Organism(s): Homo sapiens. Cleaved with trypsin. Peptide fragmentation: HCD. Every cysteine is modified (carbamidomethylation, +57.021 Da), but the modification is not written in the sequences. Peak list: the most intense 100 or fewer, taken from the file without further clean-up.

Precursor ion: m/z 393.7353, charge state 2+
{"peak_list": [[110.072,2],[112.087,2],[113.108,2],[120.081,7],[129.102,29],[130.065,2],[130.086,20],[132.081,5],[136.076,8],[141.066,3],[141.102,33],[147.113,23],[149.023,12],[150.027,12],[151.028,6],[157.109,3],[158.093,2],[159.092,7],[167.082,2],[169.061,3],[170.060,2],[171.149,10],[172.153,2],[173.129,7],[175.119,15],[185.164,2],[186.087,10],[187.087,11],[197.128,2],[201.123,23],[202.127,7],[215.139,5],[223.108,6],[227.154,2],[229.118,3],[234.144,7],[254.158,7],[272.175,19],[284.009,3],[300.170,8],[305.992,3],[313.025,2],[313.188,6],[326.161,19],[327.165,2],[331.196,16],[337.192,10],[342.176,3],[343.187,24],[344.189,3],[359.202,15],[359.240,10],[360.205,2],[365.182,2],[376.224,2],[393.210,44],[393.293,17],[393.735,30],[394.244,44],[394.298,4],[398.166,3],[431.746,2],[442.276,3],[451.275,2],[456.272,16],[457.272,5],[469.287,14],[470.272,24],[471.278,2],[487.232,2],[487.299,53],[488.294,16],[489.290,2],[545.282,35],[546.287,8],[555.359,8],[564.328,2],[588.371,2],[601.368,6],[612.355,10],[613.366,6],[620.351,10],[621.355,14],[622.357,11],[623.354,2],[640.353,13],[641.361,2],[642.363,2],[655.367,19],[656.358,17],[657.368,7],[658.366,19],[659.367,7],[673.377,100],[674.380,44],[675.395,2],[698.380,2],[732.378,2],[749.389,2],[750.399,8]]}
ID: LWRPSK (very strong, 98%)
Mods: none | Molecular formula: C37H59N11O8 | Calculated monoisotopic mass: 785.4548 Da | Error: +1.6 ppm | Matched intensity: 48% | Bonds covered: 5 of 5 | Protein match: Ras-related protein Rab-40B (RAB40B, Q12829) | Organism: Homo sapiens | Neutral mass: 785.456 Da | Order not shown by the fragments: none
Interpreted peaks:
112.087 imm(R-17)
129.102 y1-18
130.086 y1-17
147.113 y1
159.092 imm(W)
234.144 y2
254.158 internal RP
272.175 a2
300.170 b2
313.188 y3-18
331.196 y3
337.192 y5(2+)
343.187 internal WR
344.189 internal WR isotope
393.735 p(2+)
456.272 b3
457.272 b3 isotope
469.287 y4-18
470.272 y4-17
471.278 y4-17 isotope
487.299 y4
640.353 b5
641.361 b5 isotope
642.363 b5 2nd isotope
655.367 y5-18
656.358 y5-17
673.377 y5
674.380 y5 isotope